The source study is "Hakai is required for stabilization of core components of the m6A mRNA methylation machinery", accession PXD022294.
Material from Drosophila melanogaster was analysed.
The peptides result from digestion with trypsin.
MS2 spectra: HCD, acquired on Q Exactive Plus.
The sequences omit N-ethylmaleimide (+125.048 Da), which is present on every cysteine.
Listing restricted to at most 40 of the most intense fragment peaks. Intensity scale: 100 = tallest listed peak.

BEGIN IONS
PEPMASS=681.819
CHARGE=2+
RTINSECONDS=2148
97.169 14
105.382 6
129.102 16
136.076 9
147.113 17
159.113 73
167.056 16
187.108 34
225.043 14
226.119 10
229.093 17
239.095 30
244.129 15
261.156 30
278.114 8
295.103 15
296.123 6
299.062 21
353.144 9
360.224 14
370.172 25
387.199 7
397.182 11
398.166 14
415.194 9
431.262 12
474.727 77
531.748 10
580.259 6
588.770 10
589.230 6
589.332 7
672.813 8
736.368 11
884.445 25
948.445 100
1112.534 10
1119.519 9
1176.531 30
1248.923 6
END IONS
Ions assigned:
147.113  y1
261.156  y2
360.224  y3
431.262  y4
589.332  y6
736.368  y7
948.445  y9
474.727  y9++
531.748  y10++
1119.519  y11
1176.531  y12
588.770  y12++
187.108  b2
244.129  b3
415.194  b5
129.102  y1-H2O
884.445  y9-CH4SO
1112.534  y12-CH4SO
580.259  y12-NH3++
226.119  b3-H2O
397.182  b5-H2O
398.166  b5-NH3
159.113  a2
387.199  a5
672.813  prec-H2O++
229.093  internal GGN
589.230  internal PDM[Oxidation]SAA
Proposed peptide: SVGGNPDM[Oxidation]SAAVNK
P(correct): 99%
Calculated monoisotopic mass: 1361.6245 Da
Share of listed intensity explained: 77%
Stretches of unproven order: S1-V2, P6-D7, S9-A10